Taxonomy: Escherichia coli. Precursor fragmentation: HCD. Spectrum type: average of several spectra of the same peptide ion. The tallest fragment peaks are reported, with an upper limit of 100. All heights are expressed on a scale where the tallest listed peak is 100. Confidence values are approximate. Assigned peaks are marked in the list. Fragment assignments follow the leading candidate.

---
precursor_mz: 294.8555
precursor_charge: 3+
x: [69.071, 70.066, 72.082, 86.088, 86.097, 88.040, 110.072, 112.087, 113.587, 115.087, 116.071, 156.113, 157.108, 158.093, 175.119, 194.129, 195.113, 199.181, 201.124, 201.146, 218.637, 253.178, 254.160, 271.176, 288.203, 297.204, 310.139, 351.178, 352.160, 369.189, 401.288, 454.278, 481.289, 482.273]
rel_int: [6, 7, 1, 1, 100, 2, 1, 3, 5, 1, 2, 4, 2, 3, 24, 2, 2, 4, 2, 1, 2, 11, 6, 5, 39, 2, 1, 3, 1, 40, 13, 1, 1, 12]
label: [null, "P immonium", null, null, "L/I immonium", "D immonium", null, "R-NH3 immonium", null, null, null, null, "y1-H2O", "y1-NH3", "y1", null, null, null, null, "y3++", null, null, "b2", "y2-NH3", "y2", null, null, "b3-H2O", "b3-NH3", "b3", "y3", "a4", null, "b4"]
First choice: RPDLIIR (almost certain, 99%)
Formula: C39H71N13O10
Calculated monoisotopic mass: 881.5447 Da
Explained intensity: 85%
Protein: Porphobilinogen deaminase (hemC, P06983)
Location: 140-146
Organism: Escherichia coli
Stretches of unproven order: R1-P2